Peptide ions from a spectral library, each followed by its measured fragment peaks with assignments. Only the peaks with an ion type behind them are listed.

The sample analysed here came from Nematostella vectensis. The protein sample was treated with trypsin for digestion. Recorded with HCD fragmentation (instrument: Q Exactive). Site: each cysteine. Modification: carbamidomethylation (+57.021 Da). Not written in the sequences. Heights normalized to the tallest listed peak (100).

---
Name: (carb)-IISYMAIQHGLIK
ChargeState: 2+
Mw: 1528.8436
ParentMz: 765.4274
peak_mz: [110.071,129.102,130.086,136.076,147.113,157.097,199.180,201.123,223.108,227.175,251.103,260.197,270.181,339.202,357.213,430.302,453.179,502.266,505.793,520.277,567.360,587.327,630.842,651.316,678.392,687.385,695.418,808.504,879.539,1010.585,1173.645,1260.675,1373.755]
rel: [6,100,27,39,38,82,11,17,10,7,7,12,48,69,23,17,7,37,7,11,29,14,25,11,11,19,17,24,44,44,23,46,7]
ion: ["Imm-H","a1","y1-NH3","Imm-Y","y1","b1","int LI-CO","int IS","int SY-CO","int LI","int SY","y2","b2","b3-H2O","b3","y4","int SYMA","b4-H2O","y9^2","b4","y5","y10^2","y11^2","b5","y6-NH3","y12^2","y6","y7","y8","y9","y10","y11","y12"]
Estimated confidence: 90%